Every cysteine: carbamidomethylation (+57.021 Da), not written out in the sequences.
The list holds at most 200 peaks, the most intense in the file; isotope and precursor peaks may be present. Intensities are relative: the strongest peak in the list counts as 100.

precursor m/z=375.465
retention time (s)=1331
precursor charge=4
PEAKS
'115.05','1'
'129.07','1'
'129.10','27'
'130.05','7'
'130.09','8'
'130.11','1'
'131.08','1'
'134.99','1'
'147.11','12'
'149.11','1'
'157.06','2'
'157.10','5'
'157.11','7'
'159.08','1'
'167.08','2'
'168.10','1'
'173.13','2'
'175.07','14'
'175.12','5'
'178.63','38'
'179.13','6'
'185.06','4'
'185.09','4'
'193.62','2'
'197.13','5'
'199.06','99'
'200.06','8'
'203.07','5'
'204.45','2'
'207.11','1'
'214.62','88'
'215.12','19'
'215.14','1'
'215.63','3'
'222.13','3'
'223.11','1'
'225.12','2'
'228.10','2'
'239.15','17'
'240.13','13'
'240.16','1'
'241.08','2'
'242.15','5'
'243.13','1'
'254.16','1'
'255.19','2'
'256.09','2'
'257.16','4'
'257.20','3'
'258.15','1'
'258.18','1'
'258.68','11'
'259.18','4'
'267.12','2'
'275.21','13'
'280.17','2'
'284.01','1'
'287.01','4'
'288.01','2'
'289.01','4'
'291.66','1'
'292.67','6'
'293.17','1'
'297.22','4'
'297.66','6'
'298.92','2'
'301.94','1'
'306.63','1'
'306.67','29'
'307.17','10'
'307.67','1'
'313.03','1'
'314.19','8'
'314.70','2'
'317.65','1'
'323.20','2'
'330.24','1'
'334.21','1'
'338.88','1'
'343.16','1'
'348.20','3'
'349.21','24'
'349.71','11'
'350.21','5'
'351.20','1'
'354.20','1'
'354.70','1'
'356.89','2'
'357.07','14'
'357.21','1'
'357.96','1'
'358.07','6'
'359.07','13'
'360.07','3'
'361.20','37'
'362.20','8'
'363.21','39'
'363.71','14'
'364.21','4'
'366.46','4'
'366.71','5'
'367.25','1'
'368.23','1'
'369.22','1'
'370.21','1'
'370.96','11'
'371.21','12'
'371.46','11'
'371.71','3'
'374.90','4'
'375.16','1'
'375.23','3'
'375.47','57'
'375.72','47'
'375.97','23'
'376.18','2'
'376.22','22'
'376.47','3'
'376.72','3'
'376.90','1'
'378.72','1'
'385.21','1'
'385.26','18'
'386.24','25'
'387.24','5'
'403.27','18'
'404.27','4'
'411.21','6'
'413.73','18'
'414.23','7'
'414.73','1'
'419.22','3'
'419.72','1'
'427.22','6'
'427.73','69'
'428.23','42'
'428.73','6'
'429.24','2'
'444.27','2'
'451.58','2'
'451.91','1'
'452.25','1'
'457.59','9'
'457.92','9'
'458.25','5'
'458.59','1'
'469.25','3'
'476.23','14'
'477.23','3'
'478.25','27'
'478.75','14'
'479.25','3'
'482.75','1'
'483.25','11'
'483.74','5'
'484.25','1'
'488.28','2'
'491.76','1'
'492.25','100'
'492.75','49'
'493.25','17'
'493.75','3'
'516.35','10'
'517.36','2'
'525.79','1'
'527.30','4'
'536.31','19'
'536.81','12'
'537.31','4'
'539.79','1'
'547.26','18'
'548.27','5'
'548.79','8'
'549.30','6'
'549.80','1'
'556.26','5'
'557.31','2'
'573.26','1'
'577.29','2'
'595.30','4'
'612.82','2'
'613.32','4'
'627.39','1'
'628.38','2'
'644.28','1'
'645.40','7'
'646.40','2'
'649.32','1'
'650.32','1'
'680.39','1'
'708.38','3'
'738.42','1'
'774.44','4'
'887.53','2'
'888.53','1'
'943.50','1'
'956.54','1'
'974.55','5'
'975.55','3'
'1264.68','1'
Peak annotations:
m/z 129.10: y1-H2O
m/z 130.09: y1-NH3
m/z 130.11: y1-H2O isotope
m/z 147.11: y1
m/z 157.10: internal-PS-CO
m/z 157.11: b2++
m/z 167.08: internal-PS-H2O
m/z 185.09: internal-PS
m/z 193.62: y3-NH3++
m/z 214.62: b3++
m/z 215.12: b3++ isotope
m/z 215.14: internal-LE-CO
m/z 215.63: b3++ 2nd isotope
m/z 225.12: internal-LE-H2O
m/z 242.15: internal-IQ
m/z 243.13: internal-LE
m/z 257.16: internal-QK
m/z 257.20: y2-H2O
m/z 258.18: y2-NH3
m/z 258.68: y4++
m/z 259.18: y4++ isotope
m/z 275.21: y2
m/z 297.66: b5-H2O++
m/z 306.67: b5++
m/z 307.17: b5++ isotope
m/z 307.67: b5++ 2nd isotope
m/z 314.19: y5-H2O++
m/z 314.70: y5-H2O++ isotope
m/z 323.20: y5++
m/z 354.20: b6-H2O++
m/z 354.70: b6-NH3++
m/z 363.21: b6++
m/z 363.71: b6++ isotope
m/z 364.21: b6++ 2nd isotope
m/z 370.96: parent-H2O++++
m/z 371.21: parent-NH3++++
m/z 371.46: parent-NH3++++ isotope
m/z 371.71: parent-NH3++++ 2nd isotope
m/z 375.47: parent++++
m/z 375.72: parent++++ isotope
m/z 375.97: parent++++ 2nd isotope
m/z 376.22: parent++++ 3rd isotope
m/z 378.72: y6-H2O++
m/z 385.26: y3-H2O
m/z 386.24: y3-NH3
m/z 387.24: y3-NH3 isotope
m/z 403.27: y3
m/z 404.27: y3 isotope
m/z 411.21: b3-NH3
m/z 419.22: b7-NH3++
m/z 419.72: b7-NH3++ isotope
m/z 427.22: internal-PSLE
m/z 427.73: b7++
m/z 428.23: b7++ isotope
m/z 428.73: b7++ 2nd isotope
m/z 429.24: b7++ 3rd isotope
m/z 444.27: y7++
m/z 451.58: b11+++
m/z 483.25: b8-H2O++
m/z 483.74: b8-H2O++ isotope
m/z 484.25: b8-H2O++ 2nd isotope
m/z 492.25: b8++
m/z 492.75: b8++ isotope
m/z 493.25: b8++ 2nd isotope
m/z 493.75: b8++ 3rd isotope
m/z 516.35: y4
m/z 517.36: y4 isotope
m/z 527.30: y9-H2O++
m/z 536.31: y9++
m/z 536.81: y9++ isotope
m/z 537.31: y9++ 2nd isotope
m/z 539.79: b9-H2O++
m/z 548.79: b9++
m/z 549.30: b9++ isotope
m/z 549.80: b9++ 2nd isotope
m/z 556.26: internal-PSLEE
m/z 595.30: b5-NH3
m/z 612.82: b10++
m/z 627.39: y5-H2O
m/z 645.40: y5
m/z 646.40: y5 isotope
m/z 708.38: b6-NH3
m/z 774.44: y6
m/z 956.54: y8-H2O
m/z 974.55: y8
m/z 975.55: y8 isotope
Call: RRDPSLEEIQKK
Est. probability: 99%
Modifications: none
Elemental formula: C63H111N21O21
Calculated monoisotopic mass: 1497.8263 Da
Protein match: Stathmin-4 (STMN4, Q9H169)
Residues: 86-97

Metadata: The sample analysed here came from Homo sapiens. Cleavage enzyme: trypsin. For these spectra the fragmentation method was HCD.